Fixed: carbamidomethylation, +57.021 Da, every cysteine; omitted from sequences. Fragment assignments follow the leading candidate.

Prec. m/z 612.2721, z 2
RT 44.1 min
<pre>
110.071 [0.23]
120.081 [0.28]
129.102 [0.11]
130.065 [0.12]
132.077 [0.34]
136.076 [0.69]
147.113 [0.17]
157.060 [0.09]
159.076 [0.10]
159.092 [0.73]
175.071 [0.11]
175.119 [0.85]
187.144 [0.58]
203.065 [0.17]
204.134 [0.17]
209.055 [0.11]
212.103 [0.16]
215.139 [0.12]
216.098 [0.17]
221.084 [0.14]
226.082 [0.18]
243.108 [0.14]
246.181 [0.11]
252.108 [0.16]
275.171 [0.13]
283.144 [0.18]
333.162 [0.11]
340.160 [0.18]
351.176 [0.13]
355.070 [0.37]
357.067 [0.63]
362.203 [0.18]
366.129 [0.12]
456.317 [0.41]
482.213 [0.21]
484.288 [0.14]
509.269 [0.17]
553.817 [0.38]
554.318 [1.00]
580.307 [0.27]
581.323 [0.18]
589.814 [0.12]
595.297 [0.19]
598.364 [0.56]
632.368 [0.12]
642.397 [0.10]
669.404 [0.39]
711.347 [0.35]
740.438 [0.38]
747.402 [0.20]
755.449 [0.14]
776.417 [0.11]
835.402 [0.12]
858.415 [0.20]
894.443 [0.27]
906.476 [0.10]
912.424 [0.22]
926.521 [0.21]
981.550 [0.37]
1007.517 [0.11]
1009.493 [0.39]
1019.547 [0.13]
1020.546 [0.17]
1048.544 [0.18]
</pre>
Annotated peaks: y1 +K (147.113); y2 +G (204.134); y3 +A (275.171); y4 +S (362.203); y5 +F (509.269); y6 +A (580.307); y7 +M (711.347); y8 +F (858.415); b2 +SD (203.065); b3 +Y (366.129); y1-H2O (129.102); a2 (175.071); imm(F) (120.081); imm(Y) (136.076)
Assignment: SDYFMAFSAGK
P(correct): 0.99
Modifications: none; Formula: C56H78N12O17S; Error: -2.6 ppm; Matched intensity: 20%; Bond coverage: 9 of 10; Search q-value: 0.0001; Measured neutral mass: 1222.530 Da

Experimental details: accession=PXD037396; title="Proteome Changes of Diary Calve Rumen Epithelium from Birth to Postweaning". Source organism: Bos taurus. The sample: strain: Holstein; material: rumen epithelium. Digestion was done with trypsin. For these measurements the instrument was Q Exactive HF and fragmentation was done by HCD.